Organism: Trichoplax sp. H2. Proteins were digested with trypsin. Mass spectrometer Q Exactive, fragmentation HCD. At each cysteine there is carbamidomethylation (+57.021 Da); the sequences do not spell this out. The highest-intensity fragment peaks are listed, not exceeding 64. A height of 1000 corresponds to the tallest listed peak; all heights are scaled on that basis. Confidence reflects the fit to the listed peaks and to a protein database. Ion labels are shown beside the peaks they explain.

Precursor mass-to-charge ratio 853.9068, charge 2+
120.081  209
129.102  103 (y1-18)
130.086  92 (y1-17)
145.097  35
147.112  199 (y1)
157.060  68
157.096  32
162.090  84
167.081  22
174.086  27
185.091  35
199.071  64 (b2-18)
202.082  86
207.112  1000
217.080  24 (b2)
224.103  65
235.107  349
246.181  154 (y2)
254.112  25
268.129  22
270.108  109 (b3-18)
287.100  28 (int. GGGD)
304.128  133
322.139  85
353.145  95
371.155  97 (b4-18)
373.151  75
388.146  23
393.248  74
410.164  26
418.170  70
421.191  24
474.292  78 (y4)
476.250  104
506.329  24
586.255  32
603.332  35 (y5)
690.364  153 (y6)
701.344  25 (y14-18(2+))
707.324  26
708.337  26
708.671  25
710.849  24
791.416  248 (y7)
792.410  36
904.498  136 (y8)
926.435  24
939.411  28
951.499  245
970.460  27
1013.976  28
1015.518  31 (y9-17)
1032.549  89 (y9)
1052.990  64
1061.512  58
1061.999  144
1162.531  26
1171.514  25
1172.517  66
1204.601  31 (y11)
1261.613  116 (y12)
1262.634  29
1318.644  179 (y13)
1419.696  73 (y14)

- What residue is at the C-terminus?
  K, that is, lysine.

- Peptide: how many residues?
  It has 17 residues.

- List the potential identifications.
  ESATGGGDQLTSEDLVK
Conf.: 0.99